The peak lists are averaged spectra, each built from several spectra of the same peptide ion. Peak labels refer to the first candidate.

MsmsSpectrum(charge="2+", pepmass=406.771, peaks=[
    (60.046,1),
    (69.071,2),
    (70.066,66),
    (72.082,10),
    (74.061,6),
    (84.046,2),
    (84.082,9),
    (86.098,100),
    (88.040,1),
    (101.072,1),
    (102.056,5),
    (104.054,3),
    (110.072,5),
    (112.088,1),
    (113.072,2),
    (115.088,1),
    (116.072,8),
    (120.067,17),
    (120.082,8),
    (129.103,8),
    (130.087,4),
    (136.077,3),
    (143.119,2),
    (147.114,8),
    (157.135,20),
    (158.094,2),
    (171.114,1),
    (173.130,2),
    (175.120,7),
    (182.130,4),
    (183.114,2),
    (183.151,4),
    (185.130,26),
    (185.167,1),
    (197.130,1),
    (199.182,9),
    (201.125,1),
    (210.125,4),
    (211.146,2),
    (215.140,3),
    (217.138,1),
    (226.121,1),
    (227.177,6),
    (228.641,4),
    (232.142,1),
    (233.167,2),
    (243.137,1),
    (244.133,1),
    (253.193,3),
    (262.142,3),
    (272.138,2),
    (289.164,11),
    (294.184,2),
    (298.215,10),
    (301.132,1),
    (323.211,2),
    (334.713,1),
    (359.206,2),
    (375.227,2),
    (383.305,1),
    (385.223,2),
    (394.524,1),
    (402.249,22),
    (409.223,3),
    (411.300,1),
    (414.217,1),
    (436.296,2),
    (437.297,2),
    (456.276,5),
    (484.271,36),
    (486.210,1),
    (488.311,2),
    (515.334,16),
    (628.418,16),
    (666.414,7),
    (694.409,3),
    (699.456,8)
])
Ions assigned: {"Imm-L/I": 86.098, "b2": 185.130, "y4": 402.249, "a2": 157.135, "y6": 628.418, "y5": 515.334, "y3": 289.164, "b3": 298.215, "int(LL-28)": 199.182, "y7": 699.456, "y1": 175.120, "int(LL)": 227.177, "int(LG-28)": 143.119, "y3-17": 272.138, "y1-17": 158.094, "y4-17": 385.223, "Imm-R-17": 112.088, "b4": 411.300, "y2": 232.142, "int(LG)": 171.114, "a4": 383.305}
Likeliest peptide: IALLLGGR, firm, 99%
Calculated monoisotopic mass: 811.5280 Da | Explained intensity: 48% | Residues whose order the peaks leave open: none

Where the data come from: Organism: Escherichia coli. Method used for fragmentation: HCD.